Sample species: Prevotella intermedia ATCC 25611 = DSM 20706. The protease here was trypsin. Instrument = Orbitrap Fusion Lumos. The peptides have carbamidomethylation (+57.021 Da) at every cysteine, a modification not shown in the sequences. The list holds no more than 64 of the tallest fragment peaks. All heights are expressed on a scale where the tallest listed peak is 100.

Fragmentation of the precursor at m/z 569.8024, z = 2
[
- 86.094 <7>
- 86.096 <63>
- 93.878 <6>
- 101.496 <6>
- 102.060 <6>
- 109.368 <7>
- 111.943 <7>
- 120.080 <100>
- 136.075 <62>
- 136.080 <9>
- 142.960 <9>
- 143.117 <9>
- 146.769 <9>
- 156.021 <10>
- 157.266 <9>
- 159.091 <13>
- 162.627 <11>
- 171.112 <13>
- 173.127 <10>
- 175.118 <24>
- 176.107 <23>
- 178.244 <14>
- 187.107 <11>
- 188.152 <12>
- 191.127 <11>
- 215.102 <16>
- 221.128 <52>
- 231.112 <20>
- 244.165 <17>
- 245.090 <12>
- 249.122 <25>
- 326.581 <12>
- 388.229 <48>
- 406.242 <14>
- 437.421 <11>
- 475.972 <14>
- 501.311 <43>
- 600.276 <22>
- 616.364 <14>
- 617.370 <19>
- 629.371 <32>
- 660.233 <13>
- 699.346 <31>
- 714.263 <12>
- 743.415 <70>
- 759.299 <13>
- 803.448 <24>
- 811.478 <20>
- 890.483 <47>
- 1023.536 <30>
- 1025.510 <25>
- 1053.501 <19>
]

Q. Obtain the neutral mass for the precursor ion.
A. The expression (m/z − 1.00728) × 2 evaluates to 1137.590 Da.

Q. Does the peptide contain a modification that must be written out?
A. No, none to report.

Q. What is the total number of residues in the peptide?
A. Peptide length = 9 residues.

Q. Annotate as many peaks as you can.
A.
120.080 immonium F
743.415 y6
86.096 immonium L/I
221.128 a2
388.229 y3
890.483 y7
501.311 y4
629.371 y5
249.122 b2
175.118 y1
231.112 b2-H2O

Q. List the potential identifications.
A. FTFNQIVNR
Conf.: very strong
Not ruled out: nothing close

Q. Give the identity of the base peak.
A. At m/z 120.080 the ion is immonium F, which denotes the immonium ion of phenylalanine.

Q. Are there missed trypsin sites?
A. Missed cleavages: none.

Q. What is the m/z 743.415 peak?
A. At m/z 743.415: y6, corresponding to the last 6 residues (NQIVNR), charge 1+.